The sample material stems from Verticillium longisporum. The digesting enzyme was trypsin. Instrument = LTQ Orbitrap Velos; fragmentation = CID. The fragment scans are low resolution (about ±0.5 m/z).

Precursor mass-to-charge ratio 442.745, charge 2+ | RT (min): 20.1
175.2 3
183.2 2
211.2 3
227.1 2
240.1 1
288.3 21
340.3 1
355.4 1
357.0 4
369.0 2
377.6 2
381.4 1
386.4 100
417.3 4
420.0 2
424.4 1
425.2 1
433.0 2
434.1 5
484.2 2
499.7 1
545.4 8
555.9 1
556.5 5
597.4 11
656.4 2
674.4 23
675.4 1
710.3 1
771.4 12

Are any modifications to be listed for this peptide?
No modification to report.

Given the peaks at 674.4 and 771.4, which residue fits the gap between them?
Subtraction gives 97.0, which matches the residue mass of proline (P) (97.1).

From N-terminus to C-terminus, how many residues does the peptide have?
7 residues.

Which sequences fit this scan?
LPEQELR, probability 99%

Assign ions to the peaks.
175.2 is y1 | 183.2 is a2 | 211.2 is b2 | 288.3 is y2 | 386.4 is y6++ | 417.3 is y3 | 545.4 is y4 | 597.4 is b5 | 656.4 is y5-H2O | 674.4 is y5 | 675.4 is y5 isotope | 771.4 is y6

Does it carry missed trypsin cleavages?
Missed sites: 0.

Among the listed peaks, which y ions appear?
y1, y2, y3, y4, y5 and y6.

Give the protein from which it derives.
Glucose-methanol-choline oxidoreductase N-terminal domain-containing protein (BN1723_016668, A0A0G4NIS1), residues 397 to 403 (other genes whose proteins hold it: 1).

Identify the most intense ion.
The peak at m/z 386.4 is y6++: the last 6 residues (PEQELR), charge 2+.